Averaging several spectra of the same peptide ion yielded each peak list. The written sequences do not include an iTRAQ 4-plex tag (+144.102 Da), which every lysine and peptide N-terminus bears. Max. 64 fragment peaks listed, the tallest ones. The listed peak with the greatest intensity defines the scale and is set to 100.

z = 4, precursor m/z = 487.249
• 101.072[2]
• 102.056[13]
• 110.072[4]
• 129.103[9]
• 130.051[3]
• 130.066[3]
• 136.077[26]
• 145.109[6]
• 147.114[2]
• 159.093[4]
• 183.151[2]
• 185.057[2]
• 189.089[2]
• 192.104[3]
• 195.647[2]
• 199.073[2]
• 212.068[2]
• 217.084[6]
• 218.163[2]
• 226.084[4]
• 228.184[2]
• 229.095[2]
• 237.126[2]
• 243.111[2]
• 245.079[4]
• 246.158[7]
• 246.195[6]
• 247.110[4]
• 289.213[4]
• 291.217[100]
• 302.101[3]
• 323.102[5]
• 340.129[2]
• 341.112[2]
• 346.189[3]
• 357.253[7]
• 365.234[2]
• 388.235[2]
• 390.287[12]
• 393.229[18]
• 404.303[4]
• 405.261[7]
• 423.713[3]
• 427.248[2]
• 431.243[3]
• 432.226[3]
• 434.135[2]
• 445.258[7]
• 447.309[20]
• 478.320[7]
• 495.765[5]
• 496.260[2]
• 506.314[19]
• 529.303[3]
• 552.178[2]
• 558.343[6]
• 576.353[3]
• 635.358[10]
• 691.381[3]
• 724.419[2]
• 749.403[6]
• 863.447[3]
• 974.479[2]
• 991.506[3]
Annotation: [(291.217, "y1"), (390.287, "y2"), (195.647, "y2^2+"), (447.309, "y3"), (576.353, "y4"), (691.381, "y5"), (246.158, "b1"), (393.229, "b2"), (506.314, "b3"), (635.358, "b4"), (749.403, "b5"), (863.447, "b6"), (991.506, "b7"), (558.343, "y4-H2O"), (974.479, "b7-NH3"), (218.163, "a1"), (365.234, "a2"), (478.320, "a3"), (189.089, "int(TD-CO)"), (199.073, "int(TD-H2O)"), (217.084, "int(TD)"), (229.095, "int(NN)"), (243.111, "int(NQ)"), (245.079, "int(DE)"), (302.101, "int(DEG)"), (101.072, "Q immonium"), (102.056, "E immonium"), (136.077, "Y immonium"), (145.109, "tag ion")]
What it could be:
1. TFLENNQYTDEGVK - 99%
Elemental formula: C80[13C]6H132N20[15N]2O29; Matched intensity: 71%; From protein: Phosphoethanolamine N-methyltransferase (PMT, Q8IDQ9); Taxon: Plasmodium falciparum; Residues whose order the peaks leave open: Y8-T9

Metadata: The sample under study is from Plasmodium falciparum. The spectra were recorded with HCD fragmentation.